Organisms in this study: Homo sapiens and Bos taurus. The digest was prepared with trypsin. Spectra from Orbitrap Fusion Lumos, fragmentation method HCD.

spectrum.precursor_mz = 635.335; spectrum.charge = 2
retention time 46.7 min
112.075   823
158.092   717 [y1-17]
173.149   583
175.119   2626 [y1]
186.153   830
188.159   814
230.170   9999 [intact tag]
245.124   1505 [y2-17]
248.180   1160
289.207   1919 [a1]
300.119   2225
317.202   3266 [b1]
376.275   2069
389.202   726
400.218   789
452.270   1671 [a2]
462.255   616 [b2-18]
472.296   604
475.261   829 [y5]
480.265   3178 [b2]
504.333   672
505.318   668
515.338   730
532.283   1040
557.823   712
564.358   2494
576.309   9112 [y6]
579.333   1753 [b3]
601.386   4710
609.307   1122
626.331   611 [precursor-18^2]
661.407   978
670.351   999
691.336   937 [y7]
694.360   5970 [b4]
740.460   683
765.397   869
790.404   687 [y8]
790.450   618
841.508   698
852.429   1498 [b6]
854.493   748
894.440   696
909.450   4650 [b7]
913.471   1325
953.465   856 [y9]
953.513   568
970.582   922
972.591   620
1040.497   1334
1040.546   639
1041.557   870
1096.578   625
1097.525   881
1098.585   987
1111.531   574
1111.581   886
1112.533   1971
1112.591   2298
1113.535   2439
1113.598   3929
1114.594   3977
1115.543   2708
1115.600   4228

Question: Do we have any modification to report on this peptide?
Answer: Yes, the following: a TMT 6/10/11-plex tag on the N-terminus.

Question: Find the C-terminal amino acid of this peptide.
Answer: R, arginine.

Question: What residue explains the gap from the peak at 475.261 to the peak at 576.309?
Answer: The gap comes to 101.048. The residue that fits is threonine (T), residue mass 101.048.

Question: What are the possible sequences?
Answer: (tmt)-SYVDTGGVSR
Certainty: 99%
Other candidates: nothing close

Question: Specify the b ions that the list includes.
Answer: b1, b2, b3, b4, b6 and b7.

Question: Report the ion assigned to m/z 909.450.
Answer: The peak at m/z 909.450 is the ion b7, which here means the first 7 residues (SYVDTGG), charge 1+.

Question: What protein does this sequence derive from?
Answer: Formin-like protein 1 (FMNL1, O95466, Homo sapiens), residues 89 to 98.